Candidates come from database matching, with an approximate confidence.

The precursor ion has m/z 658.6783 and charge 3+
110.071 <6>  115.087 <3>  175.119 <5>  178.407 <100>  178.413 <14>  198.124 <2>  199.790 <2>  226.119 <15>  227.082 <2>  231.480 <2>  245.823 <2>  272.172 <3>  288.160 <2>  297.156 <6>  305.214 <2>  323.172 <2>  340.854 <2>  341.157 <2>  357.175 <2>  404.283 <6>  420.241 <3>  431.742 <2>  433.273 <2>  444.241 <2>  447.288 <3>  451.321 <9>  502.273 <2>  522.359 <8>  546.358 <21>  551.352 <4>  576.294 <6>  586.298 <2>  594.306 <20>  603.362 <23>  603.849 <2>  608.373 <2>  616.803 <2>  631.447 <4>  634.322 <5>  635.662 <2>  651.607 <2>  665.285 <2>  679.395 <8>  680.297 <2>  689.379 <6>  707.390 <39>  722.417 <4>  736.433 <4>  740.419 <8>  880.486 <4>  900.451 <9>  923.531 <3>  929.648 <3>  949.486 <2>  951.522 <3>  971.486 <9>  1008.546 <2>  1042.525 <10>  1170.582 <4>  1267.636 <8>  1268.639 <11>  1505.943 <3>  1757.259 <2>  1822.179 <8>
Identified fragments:
  175.119 y1 +R
  603.362 y5
  740.419 y6 +H
  900.451 y7 +C(cam)
  971.486 y8 +A
  1042.525 y9 +A
  1170.582 y10 +Q
  1267.636 y11 +P
  634.322 y11^2
  420.241 b1 +(tmtpro)-D
  594.306 b3 +SS
  707.390 b4 +L
  576.294 b3-H2O
  689.379 b4-H2O
  679.395 a4
  297.156 int(PQA)
  665.285 int(PQAAC(cam)H)
  110.071 H immonium
  305.214 tag ion
  1268.639 y11 13C
Peptide: (tmtpro)-DSSLPQAAC(cam)HPAIFR 99%
Monoisotopic mass: 1973.0114 Da
Cleavages seen: 10 of 14
Source protein: Fanconi anemia group C protein (FANCC, Q00597)
Protein positions: 278-292
Taxon: Homo sapiens
Precursor neutral mass: 1973.013 Da
Residues the ladder does not order: P11-F14

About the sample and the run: Organism of origin: Homo sapiens. Cleaved with trypsin. Mass spectrometer: Orbitrap Fusion Lumos. Fragmentation method: HCD.